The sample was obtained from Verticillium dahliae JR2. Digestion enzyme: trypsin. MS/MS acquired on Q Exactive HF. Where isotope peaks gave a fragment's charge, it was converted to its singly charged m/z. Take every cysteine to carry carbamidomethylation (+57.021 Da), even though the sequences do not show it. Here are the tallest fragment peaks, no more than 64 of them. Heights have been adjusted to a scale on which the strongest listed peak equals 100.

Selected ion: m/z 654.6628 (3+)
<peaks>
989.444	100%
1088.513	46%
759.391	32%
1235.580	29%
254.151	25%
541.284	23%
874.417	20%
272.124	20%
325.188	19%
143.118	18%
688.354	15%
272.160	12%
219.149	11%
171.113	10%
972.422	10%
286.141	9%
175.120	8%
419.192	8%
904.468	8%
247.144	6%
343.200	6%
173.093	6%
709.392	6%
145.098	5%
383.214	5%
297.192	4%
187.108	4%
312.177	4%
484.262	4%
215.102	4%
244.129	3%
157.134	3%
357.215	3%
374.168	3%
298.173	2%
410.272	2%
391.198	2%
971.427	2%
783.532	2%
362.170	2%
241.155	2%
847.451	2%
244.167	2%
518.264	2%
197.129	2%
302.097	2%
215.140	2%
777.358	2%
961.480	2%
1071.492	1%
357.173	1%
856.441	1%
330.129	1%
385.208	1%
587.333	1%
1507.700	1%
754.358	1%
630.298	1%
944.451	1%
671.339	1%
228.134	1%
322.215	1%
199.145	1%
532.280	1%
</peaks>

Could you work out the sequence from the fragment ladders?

With m/z 654.6628 and charge 3+, the precursor has a neutral mass of 1960.967 Da.

Take water plus a proton (19.018) as the start and read the y series from the C-terminus:
y1 175.120: +156.102 = R
y2 312.177: +137.057 = H
y3 383.214: +71.037 = A
y4 484.262: +101.048 = T
y5 541.284: +57.022 = G
y6 688.354: +147.070 = F
y7 759.391: +71.037 = A
y8 874.417: +115.026 = D
y9 989.444: +115.027 = tentatively D
y10 1088.513: +99.069 = V
y11 1235.580: +147.067 = F
Step from the last y ion to MH+: 726.39 = an open gap

For the b series, read from the N-terminus and start from a proton (1.007):
b2 171.113: +170.106 = tentatively A + V, or G + L/I, order unknown
b3 272.160: +101.047 = T
b4 343.200: +71.040 = A

Between the cleavages of b 343.200 and y 1235.580, by the precursor mass: 384.20 = an open gap

Putting the steps together: <170.106>TA<384.20>FV<115.027>DAFGTAHR. This is not a full sequence.

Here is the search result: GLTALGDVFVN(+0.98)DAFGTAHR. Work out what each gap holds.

170.106 = GL (calculated 170.106)
384.20 = LGDV (calculated 384.201)
115.027 = N(+0.98) (calculated 115.027)
The peptide's calculated mass is 1960.964 Da.

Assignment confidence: 0.99
Peak assignments:
| m/z | ion |
|---|---|
| 143.118 | a2 |
| 145.098 | internal-TA-CO |
| 171.113 | b2 |
| 173.093 | internal-TA |
| 175.120 | y1 |
| 187.108 | internal-DV-CO |
| 197.129 | internal-LT-H2O |
| 215.102 | internal-DV |
| 215.140 | internal-LT |
| 219.149 | internal-VF-CO |
| 244.167 | a3 |
| 247.144 | internal-VF |
| 254.151 | b3-H2O |
| 272.124 | internal-GDV |
| 272.160 | b3 |
| 286.141 | internal-LGD |
| 302.097 | internal-N(+0.98)DA |
| 312.177 | y2 |
| 325.188 | b4-H2O |
| 330.129 | internal-VN(+0.98)D |
| 343.200 | b4 |
| 362.170 | internal-DVF |
| 383.214 | y3 |
| 385.208 | internal-LGDV |
| 419.192 | internal-GDVF |
| 484.262 | y4 |
| 541.284 | y5 |
| 688.354 | y6 |
| 709.392 | b8-H2O |
| 759.391 | y7 |
| 874.417 | y8 |
| 971.427 | y9-H2O |
| 972.422 | y9-NH3 |
| 989.444 | y9 |
| 1071.492 | y10-NH3 |
| 1088.513 | y10 |
| 1235.580 | y11 |